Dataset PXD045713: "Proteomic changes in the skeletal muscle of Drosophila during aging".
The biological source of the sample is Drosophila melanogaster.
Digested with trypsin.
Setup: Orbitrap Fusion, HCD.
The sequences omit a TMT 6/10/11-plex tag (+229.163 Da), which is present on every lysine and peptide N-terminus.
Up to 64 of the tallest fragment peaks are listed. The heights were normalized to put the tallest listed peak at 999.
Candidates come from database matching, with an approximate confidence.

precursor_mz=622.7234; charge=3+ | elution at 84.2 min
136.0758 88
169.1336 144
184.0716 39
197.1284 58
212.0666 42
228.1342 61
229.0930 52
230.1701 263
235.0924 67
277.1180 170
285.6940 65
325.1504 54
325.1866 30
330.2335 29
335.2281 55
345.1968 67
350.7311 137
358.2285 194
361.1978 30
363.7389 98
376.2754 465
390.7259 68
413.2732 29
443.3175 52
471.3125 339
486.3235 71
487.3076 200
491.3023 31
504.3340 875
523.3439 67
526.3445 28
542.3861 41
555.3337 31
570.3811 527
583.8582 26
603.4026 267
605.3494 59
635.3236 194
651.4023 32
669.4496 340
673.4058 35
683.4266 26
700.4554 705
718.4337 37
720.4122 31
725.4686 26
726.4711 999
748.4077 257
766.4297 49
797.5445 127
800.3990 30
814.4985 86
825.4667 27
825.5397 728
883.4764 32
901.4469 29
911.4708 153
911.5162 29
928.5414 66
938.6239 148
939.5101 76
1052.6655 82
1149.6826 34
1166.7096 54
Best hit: QIVVGVINNPVQK (near certain, 99%)
Modified residues: only the fixed ones
Bond coverage: 12 of 12
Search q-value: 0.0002
Protein: Inositol-1-monophosphatase (IMP, Q9VUW4)
Position in protein: 123-135
Measured neutral mass: 1865.148 Da
What each peak is: 726.4711 b5, 504.3340 y2, 825.5397 b6, 700.4554 y4, 570.3811 b3, 376.2754 y1, 669.4496 b4, 471.3125 b2, 603.4026 y3, 230.1701 intact tag, 487.3076 y2-17, 358.2285 b1, 938.6239 b7, 169.1336 internal PV-28, 350.7311 y4^2+, 797.5445 a6, 814.4985 y5, 1052.6655 b8, 486.3235 y2-18, 928.5414 y6, 228.1342 internal IN, 197.1284 internal PV, 1166.7096 b9, 229.0930 internal NN, 443.3175 a2, 542.3861 a3, 1149.6826 b9-17, 325.1866 internal PVQ, 330.2335 a1, 911.5162 y6-17, 683.4266 y4-17